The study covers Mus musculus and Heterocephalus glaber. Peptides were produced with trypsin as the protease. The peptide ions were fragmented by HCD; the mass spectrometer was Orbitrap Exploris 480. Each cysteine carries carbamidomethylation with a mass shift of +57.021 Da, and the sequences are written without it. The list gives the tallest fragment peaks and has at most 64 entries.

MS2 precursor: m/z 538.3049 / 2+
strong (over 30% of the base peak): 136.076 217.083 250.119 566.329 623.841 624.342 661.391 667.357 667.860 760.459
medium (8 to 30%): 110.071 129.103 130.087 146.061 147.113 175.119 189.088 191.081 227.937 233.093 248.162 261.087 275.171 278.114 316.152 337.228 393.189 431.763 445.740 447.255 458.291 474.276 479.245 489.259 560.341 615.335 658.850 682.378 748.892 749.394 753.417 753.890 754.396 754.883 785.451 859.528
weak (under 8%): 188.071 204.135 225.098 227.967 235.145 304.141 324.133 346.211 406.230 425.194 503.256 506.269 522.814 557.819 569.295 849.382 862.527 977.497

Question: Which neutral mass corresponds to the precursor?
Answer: From (m/z − 1.00728) × 2 we get 1074.595 Da.

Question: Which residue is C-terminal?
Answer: Residue: lysine (K).

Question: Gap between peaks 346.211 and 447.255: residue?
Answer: Observed difference: 101.044. Matching residue: threonine (T). Residue mass: 101.048.

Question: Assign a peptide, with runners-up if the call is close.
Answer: SEVVTLTAAGK (prob. 0.99)

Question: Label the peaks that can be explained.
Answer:
129.10 y1-H2O
130.09 y1-NH3
147.11 y1
189.09 a2
204.14 y2
217.08 b2
275.17 y3
316.15 b3
346.21 y4
447.26 y5
560.34 y6
661.39 y7
760.46 y8
859.53 y9

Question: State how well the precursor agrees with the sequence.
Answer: m/z (calc) = 538.3033; error = +2.9 ppm.

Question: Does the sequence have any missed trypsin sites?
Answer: Missed cleavages: none.

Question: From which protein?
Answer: ATP synthase subunit gamma (GW7_14036, G5AXV6, Heterocephalus glaber), residues 116 to 126; it is shared, with other genes numbering 2.